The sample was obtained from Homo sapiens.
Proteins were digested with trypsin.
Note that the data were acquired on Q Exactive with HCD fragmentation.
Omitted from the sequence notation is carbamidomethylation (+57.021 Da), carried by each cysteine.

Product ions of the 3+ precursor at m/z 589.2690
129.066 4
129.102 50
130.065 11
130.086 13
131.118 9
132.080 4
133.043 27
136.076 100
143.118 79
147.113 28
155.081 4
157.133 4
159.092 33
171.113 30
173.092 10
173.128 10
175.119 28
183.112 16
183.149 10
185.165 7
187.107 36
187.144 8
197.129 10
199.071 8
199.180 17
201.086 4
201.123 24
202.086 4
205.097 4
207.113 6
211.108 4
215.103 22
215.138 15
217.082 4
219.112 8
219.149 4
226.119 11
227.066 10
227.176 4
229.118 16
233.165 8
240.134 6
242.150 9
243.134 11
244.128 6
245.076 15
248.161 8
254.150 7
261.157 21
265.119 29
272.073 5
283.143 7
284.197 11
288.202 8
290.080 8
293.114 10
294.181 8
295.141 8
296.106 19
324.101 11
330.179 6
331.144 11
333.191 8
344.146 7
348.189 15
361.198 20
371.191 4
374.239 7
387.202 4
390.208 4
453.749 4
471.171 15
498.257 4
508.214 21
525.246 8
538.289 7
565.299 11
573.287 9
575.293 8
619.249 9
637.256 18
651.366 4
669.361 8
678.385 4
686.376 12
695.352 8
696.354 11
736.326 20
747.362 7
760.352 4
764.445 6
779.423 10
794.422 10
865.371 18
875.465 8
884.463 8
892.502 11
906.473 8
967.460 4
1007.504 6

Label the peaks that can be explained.
y1-H2O (129.102), y1-NH3 (130.086), imm. C(cam) (133.043), imm. Y (136.076), a2 (143.118), y1 (147.113), b2 (171.113), y2-NH3 (244.128), y2 (261.157), y3-H2O (330.179), b3 (331.144), y3 (348.189), internal CYF (471.171), y4 (508.214), y5-H2O (619.249), y5 (637.256), y6 (736.326), y7 (865.371)

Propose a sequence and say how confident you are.
GICYFFIEVECSNK
Estimated confidence: 99%
Next best: n/a

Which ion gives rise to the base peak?
The peak at m/z 136.076 is imm. Y: the immonium ion of tyrosine.